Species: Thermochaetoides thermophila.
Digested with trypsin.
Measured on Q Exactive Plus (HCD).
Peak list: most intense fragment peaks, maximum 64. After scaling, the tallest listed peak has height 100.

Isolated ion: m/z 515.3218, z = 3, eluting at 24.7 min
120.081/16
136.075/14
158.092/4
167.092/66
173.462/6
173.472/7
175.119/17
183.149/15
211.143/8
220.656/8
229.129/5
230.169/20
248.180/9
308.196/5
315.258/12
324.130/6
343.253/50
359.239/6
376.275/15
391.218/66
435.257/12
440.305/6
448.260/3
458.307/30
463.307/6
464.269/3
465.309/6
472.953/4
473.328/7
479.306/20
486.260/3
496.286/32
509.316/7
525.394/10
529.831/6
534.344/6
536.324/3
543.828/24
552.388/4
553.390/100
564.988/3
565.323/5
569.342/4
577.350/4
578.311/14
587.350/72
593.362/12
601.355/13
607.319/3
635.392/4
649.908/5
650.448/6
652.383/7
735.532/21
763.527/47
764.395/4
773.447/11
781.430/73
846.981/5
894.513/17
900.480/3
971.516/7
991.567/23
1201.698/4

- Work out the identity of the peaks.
  y1 +R (175.119); y3 +IA (359.239); y4 +V (458.307); y5 +E (587.350); y6 +H(+57.02) (781.430); y6^2 (391.218); y7 +I (894.513); y8 +P (991.567); y8^2 (496.286); y10 +PL (1201.698); y10^2 (601.355); b1 +(+229.16)-I (343.253); b2 +P (440.305); b3 +L (553.390); b4 +P (650.448); b5 +I (763.527); b6^2 +H(+57.02) (479.306); b7^2 +E (543.828); b8^2 +V (593.362); b9^2 +I (649.908); y1-NH3 (158.092); y2-NH3 (229.129); y5-H2O (569.342); a1 (315.258); a3 (525.394); a5 (735.532); p-H2O^3 (509.316); internal PL-CO (183.149); internal PL (211.143); internal PLP (308.196); internal H(+57.02)E (324.130); cleaved tag (230.169)

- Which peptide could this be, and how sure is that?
  (+229.16)-IPLPIH(+57.02)EVIAR
Probability correct: 90%

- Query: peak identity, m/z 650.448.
  The peak at m/z 650.448 is b4: the first 4 residues (IPLP), charge 1+.